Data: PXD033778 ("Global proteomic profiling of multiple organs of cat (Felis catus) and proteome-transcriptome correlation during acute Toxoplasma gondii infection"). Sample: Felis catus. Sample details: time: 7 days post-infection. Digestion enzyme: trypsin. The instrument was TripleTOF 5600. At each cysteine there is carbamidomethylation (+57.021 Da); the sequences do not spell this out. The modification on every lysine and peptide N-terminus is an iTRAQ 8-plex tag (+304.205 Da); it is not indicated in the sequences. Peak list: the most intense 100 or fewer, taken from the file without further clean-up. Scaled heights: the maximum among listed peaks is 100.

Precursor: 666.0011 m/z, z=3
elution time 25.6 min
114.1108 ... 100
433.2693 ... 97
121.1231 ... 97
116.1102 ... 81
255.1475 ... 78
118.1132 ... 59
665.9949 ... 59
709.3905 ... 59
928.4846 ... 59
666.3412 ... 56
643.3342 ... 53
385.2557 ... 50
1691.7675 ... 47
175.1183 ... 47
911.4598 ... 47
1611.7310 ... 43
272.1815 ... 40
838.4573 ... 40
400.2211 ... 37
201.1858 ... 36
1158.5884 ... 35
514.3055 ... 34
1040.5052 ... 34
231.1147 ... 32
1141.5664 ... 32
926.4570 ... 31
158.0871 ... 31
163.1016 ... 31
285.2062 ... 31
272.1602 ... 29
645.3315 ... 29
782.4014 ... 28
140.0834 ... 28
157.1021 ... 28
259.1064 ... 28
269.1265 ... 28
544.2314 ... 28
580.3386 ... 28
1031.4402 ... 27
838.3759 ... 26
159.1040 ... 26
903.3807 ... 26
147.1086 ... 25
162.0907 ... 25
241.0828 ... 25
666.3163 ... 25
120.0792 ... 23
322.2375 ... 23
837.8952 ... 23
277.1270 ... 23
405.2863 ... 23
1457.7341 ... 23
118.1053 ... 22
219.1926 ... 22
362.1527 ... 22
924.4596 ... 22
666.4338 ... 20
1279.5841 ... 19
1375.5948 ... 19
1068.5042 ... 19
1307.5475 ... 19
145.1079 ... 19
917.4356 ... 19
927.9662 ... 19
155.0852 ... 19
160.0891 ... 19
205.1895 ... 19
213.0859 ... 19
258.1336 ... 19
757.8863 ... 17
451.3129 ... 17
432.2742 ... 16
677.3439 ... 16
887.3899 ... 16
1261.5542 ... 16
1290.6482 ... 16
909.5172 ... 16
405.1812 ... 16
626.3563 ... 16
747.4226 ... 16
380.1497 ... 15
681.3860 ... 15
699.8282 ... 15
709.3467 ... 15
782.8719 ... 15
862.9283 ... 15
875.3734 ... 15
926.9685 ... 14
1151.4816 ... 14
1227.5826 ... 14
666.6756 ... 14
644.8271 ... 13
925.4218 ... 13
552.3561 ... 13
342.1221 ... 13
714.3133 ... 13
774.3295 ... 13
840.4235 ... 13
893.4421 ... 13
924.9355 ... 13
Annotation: 114.1108 is reporter ion; 116.1102 is reporter ion; 118.1053 is reporter ion; 118.1132 is reporter ion; 175.1183 is y(1); 255.1475 is y(2)-NH3; 385.2557 is y(3); 400.2211 is y(6)^2; 433.2693 is b(1); 514.3055 is y(4); 580.3386 is b(2); 643.3342 is y(5); 677.3439 is b(8)^2; 681.3860 is a(3); 699.8282 is y(11)-H2O^2; 709.3905 is b(3); 782.4014 is y(6)-NH3; 862.9283 is b(11)^2; 911.4598 is b(12)^2; 928.4846 is y(7); 1040.5052 is y(8)-NH3; 1068.5042 is b(6); 1141.5664 is y(9)-NH3; 1158.5884 is y(9); 1611.7310 is b(10)
ID: QFEETEEREEIPR
Confidence in the match: confident, 99%
Mods: only the fixed ones; Elemental formula: C78[13C]7H134N23[15N]O31; Precursor mass error: -1.9 ppm; Backbone bonds with an ion: 11 of 12; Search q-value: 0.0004; Protein match: SAP domain-containing protein (ACIN1, A0ABI7XFZ2); Protein positions: 302-314; Protein's organism: Felis catus; Measured neutral mass: 1994.981 Da